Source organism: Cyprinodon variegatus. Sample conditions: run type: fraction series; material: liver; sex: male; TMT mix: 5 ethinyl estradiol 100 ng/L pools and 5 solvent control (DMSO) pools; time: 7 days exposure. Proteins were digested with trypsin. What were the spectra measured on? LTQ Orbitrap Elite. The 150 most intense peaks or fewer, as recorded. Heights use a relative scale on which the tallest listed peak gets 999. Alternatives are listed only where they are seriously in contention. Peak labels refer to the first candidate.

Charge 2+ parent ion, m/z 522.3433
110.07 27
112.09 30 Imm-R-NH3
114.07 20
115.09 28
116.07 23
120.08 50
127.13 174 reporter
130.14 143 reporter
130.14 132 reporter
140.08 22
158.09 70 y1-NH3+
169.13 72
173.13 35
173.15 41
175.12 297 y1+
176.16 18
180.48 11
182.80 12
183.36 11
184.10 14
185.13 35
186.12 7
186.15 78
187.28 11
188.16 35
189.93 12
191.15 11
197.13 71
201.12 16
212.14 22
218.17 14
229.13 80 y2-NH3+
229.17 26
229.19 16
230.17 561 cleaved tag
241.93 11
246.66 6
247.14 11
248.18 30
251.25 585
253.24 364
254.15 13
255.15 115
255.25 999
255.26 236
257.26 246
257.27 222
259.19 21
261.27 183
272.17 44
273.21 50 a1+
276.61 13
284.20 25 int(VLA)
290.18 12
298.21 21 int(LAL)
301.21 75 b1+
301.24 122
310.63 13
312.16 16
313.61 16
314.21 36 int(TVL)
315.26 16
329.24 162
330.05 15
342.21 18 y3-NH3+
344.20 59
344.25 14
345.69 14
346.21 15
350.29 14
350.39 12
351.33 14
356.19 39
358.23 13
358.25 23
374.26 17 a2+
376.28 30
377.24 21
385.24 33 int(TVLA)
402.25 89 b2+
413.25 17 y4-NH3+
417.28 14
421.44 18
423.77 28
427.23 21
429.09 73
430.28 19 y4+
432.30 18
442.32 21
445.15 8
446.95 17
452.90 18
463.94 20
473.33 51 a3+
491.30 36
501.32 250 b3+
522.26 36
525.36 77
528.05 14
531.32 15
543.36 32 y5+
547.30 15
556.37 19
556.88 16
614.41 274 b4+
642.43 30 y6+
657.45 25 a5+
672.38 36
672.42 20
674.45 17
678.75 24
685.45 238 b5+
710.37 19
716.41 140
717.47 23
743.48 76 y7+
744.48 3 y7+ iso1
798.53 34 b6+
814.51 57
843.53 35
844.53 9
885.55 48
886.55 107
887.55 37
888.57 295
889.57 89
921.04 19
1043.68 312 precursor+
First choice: [TMT6plex]-ATVLALAR (99%)
Formula: C44[13C]4H87N12[15N]O12; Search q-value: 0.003; Precursor neutral mass: 1042.672 Da; Order not shown by the fragments: none